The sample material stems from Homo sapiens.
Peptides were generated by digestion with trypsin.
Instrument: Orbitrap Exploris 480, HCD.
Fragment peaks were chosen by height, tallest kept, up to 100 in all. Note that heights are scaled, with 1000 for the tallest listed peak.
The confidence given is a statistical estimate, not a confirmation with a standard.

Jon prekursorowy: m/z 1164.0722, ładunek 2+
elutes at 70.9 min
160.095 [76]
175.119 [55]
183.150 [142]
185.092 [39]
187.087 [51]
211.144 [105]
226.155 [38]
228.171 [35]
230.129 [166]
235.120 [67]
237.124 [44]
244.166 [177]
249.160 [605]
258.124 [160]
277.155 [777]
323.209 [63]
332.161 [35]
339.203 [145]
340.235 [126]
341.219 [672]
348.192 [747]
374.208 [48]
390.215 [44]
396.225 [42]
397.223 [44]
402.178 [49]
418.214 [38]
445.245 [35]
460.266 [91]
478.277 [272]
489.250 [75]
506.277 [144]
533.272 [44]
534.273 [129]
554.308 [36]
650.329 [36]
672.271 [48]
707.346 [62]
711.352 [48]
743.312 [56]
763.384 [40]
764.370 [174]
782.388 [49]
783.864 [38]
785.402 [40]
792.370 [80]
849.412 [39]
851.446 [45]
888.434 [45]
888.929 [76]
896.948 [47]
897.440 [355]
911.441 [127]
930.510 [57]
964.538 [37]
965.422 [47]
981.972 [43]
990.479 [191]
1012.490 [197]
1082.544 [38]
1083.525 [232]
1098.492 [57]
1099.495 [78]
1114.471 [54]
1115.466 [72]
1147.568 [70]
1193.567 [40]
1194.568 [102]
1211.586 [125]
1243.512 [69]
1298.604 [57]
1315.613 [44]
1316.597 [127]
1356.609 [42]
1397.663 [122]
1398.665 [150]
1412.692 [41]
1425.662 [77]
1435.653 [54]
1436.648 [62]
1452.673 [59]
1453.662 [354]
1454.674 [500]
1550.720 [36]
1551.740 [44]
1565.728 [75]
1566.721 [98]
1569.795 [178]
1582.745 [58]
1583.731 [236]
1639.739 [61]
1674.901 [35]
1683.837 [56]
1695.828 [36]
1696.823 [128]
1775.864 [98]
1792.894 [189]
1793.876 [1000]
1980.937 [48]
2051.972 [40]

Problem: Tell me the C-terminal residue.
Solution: Lysine, K.

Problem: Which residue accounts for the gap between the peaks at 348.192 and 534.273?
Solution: The spacing comes out at 186.081. That corresponds to tryptophan (W), residue mass 186.079.

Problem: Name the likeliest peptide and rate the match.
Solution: YIAWPLQ(deam)GWQATFGGGDHPPK (confidence 99%)

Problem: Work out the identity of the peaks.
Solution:
183.150 → internal-PL-CO
211.144 → internal-PL
226.155 → y2-H2O
230.129 → internal-AW-CO
235.120 → internal-HP
244.166 → y2
249.160 → a2
258.124 → internal-AW
277.155 → b2
323.209 → y3-H2O
341.219 → y3
348.192 → b3
397.223 → internal-WPL
460.266 → y4-H2O
478.277 → y4
506.277 → a4
534.273 → b4
650.329 → y6
707.346 → y7
711.352 → internal-PLQ(deam)GWQ
764.370 → y8
783.864 → y15-NH3++
792.370 → y15++
888.434 → y17-H2O++
888.929 → y17-NH3++
897.440 → y17++
911.441 → y9
981.972 → y18-NH3++
990.479 → y18++
1012.490 → y10
1082.544 → y20++
1083.525 → y11
1193.567 → y12-H2O
1194.568 → y12-NH3
1211.586 → y12
1397.663 → y13
1398.665 → y13 13C
1454.674 → y14
1565.728 → y15-H2O
1566.721 → y15-NH3
1583.731 → y15
1696.823 → y16
1775.864 → y17-H2O
1793.876 → y17

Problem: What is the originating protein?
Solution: Glutathione S-transferase class-mu 26 kDa isozyme (P08515, Schistosoma japonicum), residues 198 to 218.

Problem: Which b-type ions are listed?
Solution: b2, b3 and b4.